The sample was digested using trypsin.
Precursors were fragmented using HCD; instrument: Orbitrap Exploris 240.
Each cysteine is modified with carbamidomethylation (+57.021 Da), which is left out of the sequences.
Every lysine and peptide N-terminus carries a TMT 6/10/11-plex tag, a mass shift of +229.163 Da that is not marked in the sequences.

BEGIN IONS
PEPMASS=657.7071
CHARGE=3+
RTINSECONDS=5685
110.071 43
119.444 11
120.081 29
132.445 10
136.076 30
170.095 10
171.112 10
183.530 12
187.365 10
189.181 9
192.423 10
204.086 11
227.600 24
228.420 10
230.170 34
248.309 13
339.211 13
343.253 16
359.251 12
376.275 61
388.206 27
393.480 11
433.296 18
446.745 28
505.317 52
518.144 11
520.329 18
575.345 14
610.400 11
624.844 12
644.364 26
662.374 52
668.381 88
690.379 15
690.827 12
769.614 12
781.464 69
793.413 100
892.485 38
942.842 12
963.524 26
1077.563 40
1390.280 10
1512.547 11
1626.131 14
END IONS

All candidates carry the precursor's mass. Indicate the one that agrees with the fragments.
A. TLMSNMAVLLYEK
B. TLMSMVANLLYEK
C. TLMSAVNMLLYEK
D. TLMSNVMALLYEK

Answer: B (TLMSMVANLLYEK). A count of matched b and y ions gives 7 for A, 10 for B, 7 for C and 7 for D.

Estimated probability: 0.98
Labelled peaks: 376.275 y1 | 505.317 y2 | 668.381 y3 | 781.464 y4 | 575.345 b3 | 662.374 b4 | 793.413 b5 | 892.485 b6 | 963.524 b7 | 1077.563 b8 | 359.251 y1-17 | 690.379 y10-17^2+ | 644.364 b4-18 | 171.112 internal-VA | 136.076 immonium Y | 230.170 tag ion